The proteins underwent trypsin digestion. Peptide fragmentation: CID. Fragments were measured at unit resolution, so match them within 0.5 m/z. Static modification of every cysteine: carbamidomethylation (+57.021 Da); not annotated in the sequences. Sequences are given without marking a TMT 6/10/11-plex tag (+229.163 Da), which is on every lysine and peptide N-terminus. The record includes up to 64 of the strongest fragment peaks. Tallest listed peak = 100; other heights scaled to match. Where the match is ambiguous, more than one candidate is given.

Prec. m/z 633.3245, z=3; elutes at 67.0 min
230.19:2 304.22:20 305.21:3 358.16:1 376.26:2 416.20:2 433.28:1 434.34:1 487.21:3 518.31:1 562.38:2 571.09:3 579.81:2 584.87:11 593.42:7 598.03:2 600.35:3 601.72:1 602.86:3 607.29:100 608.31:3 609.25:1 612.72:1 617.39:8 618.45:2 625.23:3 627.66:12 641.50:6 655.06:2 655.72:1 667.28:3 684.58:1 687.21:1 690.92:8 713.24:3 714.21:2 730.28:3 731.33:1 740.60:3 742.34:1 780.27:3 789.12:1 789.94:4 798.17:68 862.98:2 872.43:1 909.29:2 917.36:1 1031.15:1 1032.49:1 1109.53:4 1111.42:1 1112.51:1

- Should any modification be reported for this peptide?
  No, there is none to report.

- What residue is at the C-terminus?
  Arginine [R].

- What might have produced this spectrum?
  GEPAEGFNHLVVDER (99%)

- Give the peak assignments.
  y2 304.22
b9 2+ 584.87
y10 2+ 593.42
y5-NH3 600.35
y5 617.39
y5 isotope 618.45
prec-H2O 3+ 627.66
b10 2+ 641.50
b11 2+ 690.92
b5 713.24
b5 isotope 714.21
y6 730.28
y6 isotope 731.33
b12 2+ 740.60
b13 2+ 798.17

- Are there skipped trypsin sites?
  Missed sites: 0.

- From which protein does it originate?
  Plexin-A4 (Plxna4, Q80UG2), residues 44 to 58.

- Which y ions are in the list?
  y2, y5, y6 and y10.

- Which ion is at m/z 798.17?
  Assignment for m/z 798.17: b13 2+, i.e. the first 13 residues (GEPAEGFNHLVVD), charge 2+.